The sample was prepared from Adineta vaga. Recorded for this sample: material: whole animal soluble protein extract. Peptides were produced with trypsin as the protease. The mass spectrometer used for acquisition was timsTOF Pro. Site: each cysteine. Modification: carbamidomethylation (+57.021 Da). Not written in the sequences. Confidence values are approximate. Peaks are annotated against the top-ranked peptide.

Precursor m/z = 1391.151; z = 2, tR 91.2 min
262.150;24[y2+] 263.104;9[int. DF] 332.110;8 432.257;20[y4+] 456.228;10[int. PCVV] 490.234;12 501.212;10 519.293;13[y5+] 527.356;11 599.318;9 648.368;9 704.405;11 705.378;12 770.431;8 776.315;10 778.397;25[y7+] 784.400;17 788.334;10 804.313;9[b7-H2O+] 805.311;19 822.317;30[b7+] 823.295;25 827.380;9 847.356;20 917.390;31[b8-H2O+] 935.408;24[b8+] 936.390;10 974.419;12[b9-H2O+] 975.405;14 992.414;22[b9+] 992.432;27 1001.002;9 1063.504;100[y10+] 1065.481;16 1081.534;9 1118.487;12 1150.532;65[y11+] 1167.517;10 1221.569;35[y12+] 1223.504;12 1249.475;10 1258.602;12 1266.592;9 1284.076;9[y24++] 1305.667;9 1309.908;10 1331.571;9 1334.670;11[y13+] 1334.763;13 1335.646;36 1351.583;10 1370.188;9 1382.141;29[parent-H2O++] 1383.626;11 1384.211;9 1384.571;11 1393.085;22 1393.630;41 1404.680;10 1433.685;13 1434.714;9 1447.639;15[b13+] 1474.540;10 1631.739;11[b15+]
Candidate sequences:
  TIDDFDDIGPCVVLASPGMMQSGLSR	90%
Mods: only the fixed ones
Share of listed intensity explained: 46%
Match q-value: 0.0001